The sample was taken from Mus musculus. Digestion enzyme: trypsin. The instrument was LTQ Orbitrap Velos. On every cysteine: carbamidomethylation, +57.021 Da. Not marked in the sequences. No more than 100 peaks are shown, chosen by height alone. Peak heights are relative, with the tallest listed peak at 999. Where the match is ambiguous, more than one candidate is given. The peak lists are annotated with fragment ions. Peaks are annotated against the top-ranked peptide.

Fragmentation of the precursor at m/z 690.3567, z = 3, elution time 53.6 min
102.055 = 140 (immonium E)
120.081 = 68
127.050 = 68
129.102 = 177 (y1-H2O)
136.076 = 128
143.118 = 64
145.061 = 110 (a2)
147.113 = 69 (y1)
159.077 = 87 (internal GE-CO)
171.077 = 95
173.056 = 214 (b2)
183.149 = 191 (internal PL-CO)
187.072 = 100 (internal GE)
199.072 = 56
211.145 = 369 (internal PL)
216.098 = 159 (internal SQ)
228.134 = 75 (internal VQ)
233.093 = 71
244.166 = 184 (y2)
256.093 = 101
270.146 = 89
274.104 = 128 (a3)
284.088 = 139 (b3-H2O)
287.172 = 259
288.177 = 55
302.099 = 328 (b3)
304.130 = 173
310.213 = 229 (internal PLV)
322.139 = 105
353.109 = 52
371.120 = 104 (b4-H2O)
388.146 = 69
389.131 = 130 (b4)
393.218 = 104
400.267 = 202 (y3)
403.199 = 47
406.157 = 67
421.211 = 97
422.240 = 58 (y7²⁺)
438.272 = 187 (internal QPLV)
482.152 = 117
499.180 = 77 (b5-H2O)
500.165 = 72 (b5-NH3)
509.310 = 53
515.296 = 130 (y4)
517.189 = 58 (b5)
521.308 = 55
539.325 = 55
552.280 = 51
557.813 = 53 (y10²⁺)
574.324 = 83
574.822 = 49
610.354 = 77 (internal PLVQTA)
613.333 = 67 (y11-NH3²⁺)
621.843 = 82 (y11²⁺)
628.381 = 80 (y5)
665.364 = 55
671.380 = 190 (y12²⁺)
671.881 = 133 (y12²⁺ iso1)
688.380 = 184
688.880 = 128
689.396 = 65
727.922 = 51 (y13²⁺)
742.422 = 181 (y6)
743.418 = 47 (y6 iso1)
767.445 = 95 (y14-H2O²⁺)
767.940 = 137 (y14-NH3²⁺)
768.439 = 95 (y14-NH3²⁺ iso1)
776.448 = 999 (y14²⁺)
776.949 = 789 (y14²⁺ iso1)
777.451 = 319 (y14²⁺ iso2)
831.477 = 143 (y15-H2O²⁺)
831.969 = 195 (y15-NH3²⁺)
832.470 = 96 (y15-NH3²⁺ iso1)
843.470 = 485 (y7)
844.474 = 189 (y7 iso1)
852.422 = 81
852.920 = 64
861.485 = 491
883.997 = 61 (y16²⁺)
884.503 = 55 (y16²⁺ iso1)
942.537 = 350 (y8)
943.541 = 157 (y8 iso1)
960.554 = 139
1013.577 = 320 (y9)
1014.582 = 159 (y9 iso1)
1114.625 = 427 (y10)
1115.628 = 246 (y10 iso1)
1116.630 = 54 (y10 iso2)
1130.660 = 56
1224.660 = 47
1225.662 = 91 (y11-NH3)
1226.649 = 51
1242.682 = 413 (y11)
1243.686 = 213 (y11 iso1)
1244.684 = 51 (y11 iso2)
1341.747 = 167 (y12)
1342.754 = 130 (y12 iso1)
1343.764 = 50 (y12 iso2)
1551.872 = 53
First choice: N[Deamidated]GESQPLVQTAVTNIDRPK as its M+1 isotope (confidence 0.90)
PTMs: deamidation on N1 | Measured neutral mass: 2068.048 Da (M+1 peak) | Stretches of unproven order: N1-G2